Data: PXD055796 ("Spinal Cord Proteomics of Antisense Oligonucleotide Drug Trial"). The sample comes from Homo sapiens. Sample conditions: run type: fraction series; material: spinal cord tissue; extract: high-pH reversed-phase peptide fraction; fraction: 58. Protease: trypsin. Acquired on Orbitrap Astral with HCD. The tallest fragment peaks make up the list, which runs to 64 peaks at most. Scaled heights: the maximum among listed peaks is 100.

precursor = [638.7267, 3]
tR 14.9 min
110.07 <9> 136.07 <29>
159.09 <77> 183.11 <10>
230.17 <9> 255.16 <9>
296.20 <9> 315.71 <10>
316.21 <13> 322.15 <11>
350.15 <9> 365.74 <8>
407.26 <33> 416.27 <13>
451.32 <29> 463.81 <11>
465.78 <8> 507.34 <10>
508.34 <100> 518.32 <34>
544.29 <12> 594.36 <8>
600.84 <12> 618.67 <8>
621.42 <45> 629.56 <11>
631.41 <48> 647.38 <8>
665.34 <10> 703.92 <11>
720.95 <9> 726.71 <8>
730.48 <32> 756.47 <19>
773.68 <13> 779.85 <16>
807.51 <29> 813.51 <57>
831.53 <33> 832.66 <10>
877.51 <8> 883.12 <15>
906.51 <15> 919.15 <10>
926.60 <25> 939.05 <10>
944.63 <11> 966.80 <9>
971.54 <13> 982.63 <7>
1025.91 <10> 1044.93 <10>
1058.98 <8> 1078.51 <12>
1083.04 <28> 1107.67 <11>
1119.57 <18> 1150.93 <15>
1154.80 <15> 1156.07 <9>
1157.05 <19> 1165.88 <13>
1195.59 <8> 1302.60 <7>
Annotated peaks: 451.32 y_1, 508.34 y_2, 621.42 y_3, 807.51 y_4, 518.32 b_2, 631.41 b_3, 730.48 b_4, 831.53 b_5, 1107.67 b_7, 813.51 b_5-H2O, 926.60 b_6-H2O, 322.15 internal-YW-CO, 350.15 internal-YW, 136.07 imm(Y), 159.09 imm(W)
Best match: (tmtpro)-NVLVTIYWLGK(tmtpro)
Match confidence: firm, 99%
Elemental formula: C80[13C]14H150N16[15N]4O21 | Error: -2.8 ppm | Bonds covered: 8 of 10 | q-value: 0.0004 | Protein's organism: Homo sapiens | Residues the ladder does not order: N1-V2, I6-Y7